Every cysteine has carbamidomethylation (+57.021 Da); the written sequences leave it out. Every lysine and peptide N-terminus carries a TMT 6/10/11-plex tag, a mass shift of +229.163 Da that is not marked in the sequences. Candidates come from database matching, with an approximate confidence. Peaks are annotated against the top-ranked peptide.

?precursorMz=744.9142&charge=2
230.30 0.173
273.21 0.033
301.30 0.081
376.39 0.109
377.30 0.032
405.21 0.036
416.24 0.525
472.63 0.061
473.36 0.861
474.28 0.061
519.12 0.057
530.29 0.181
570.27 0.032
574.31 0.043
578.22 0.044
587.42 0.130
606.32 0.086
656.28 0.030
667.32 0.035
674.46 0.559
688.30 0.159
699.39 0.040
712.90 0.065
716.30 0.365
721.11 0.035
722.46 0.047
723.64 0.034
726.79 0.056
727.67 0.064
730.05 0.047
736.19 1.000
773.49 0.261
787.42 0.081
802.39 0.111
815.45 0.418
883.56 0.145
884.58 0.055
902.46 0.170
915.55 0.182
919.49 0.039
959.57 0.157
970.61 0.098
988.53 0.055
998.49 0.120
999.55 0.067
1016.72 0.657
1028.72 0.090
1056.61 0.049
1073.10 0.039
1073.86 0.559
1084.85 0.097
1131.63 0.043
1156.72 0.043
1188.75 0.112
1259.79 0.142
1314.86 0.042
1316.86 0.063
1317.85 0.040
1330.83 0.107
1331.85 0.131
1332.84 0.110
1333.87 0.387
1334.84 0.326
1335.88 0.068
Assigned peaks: 376.39 (y1) | 473.36 (y2) | 587.42 (y3) | 674.46 (y4) | 773.49 (y5) | 959.57 (y6) | 1073.86 (y7) | 1188.75 (y8) | 301.30 (b1) | 416.24 (b2) | 530.29 (b3) | 716.30 (b4) | 815.45 (b5) | 902.46 (b6) | 1016.72 (b7) | 570.27 (y3-NH3) | 1056.61 (y7-NH3) | 699.39 (b4-NH3) | 998.49 (b7-H2O) | 273.21 (a1) | 787.42 (a5) | 988.53 (a7) | 736.19 (precursor-H2O 2+) | 377.30 (y1 isotope) | 474.28 (y2 isotope)
Top hit: ADNWVSNPK (prob. 99%)
Modifications: only the fixed ones
Formula: C61[13C]8H107N15[15N]2O19
Precursor error: +0.0 ppm
Explained intensity: 66%
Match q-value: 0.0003
Protein match: Ribosome production factor 1 (PAPYR_6219, A0ABQ8UI52)
Location: 8-16
Species: Paratrimastix pyriformis
Residues the ladder does not order: none

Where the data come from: The sample was sourced from Paratrimastix pyriformis. The sample: material: cells; tmt channels: differential centrifugation subcellular fractions (LOPIT). For digestion, trypsin was used. Instrument: Orbitrap Fusion (fragmentation by CID). Fragment m/z values are accurate only to about 0.5.